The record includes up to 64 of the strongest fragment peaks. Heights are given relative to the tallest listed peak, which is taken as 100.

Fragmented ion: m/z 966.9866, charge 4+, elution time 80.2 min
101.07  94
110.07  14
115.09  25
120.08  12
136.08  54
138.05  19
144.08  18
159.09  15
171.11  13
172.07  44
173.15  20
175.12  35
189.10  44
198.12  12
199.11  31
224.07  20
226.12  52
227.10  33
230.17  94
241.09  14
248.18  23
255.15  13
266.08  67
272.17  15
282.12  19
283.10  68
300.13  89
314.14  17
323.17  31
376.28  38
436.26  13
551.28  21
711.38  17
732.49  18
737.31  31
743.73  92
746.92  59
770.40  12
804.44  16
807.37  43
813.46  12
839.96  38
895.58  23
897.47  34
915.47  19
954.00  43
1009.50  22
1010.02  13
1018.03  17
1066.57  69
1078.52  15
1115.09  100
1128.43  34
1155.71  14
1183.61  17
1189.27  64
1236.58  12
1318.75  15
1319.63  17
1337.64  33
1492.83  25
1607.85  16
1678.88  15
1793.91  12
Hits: {"NGQPESEDK(tmt)YGTTPPQLDADSSYFLYSK(tmt)LR": "90%"}
Mods: a TMT 6/10/11-plex tag on K9 and a TMT 6/10/11-plex tag on K28; Molecular formula: C166[13C]8H264N40[15N]2O57; Calculated mass: 3863.9260 Da; Error: -2.2 ppm; Explained intensity: 69%; Bonds covered: 13 of 29; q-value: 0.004; Protein: Ig-like domain-containing protein (A0A3Q1M3L6); Position in protein: 290-319; Protein's organism: Bos taurus; Precursor neutral mass: 3863.917 Da
Peak assignments:
* 175.12 = y1 +R
* 732.49 = y4 +SK(tmt)L
* 1155.71 = y7 +FLY
* 1492.83 = y10 +SSY
* 746.92 = y10(2+)
* 1607.85 = y11 +D
* 804.44 = y11(2+)
* 1678.88 = y12 +A
* 839.96 = y12(2+)
* 1793.91 = y13 +D
* 897.47 = y13(2+)
* 954.00 = y14(2+) +L
* 1018.03 = y15(2+) +Q
* 1066.57 = y16(2+) +P
* 711.38 = y16(3+)
* 1115.09 = y17(2+) +P
* 743.73 = y17(3+)
* 1189.27 = y27(3+)
* 172.07 = b2 +NG
* 300.13 = b3 +Q
* 282.12 = b3-H2O
* 283.10 = b3-NH3
* 144.08 = a2
* 171.11 = internal TP-CO
* 198.12 = internal QP-CO
* 199.11 = internal TP
* 226.12 = internal QP
* 227.10 = internal PE
* 314.14 = internal PES
* 323.17 = internal PPQ
* 436.26 = internal PPQL
* 551.28 = internal PPQLD
* 915.47 = internal PESEDK(tmt)
* 101.07 = Imm-Q
* 120.08 = Imm-F
* 136.08 = Imm-Y
* 230.17 = tag ion

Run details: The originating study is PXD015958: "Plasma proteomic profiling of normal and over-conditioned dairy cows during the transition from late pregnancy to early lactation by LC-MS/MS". The sample is from Bos taurus. Sample conditions: strain: Holstein; material: blood plasma. Digest: trypsin. Spectra from Q Exactive Plus.